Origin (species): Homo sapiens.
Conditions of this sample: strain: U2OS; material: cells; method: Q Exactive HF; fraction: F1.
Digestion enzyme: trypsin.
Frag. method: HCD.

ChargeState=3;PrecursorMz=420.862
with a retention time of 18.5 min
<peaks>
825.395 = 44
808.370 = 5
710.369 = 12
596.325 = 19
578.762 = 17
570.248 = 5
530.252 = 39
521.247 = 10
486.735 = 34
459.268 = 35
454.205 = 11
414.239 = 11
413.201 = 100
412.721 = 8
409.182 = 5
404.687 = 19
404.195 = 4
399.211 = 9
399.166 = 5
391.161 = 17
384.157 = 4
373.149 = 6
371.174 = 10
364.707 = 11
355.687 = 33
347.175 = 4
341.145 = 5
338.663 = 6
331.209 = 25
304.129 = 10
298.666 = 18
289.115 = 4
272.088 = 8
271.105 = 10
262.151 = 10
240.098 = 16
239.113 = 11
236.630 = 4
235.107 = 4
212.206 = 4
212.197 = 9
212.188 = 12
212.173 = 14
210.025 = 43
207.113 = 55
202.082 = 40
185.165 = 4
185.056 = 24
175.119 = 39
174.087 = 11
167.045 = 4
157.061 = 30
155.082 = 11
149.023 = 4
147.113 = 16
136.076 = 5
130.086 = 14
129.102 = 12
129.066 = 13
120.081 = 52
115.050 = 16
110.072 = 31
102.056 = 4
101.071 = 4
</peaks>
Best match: SNSFN(deam)NHQGVR [very strong]
Formula: C51H77N19O19 | Matched intensity: 65% | Source protein: Zinc finger protein 776 (ZNF776, Q68DI1) | Protein positions: 248-258 | Species: Homo sapiens | Precursor neutral mass: 1259.564 Da | Residues whose order the peaks leave open: S1-N2, G9-V10
Ions assigned:
Q immonium 101.071
H immonium 110.072
F immonium 120.081
a2 174.087
y1 175.119
b2-NH3 185.056
b2 202.082
SF-CO internal 207.113
SF internal 235.107
b3-H2O 271.105
b3-NH3 272.088
b3 289.115
y5++ 298.666
y3 331.209
y6-NH3++ 347.175
y6++ 355.687
y7-NH3++ 404.687
y7++ 413.201
y4 459.268
y8++ 486.735
y9-H2O++ 521.247
y9++ 530.252
y10-NH3++ 578.762
y5 596.325
y6 710.369
y7-NH3 808.370
y7 825.395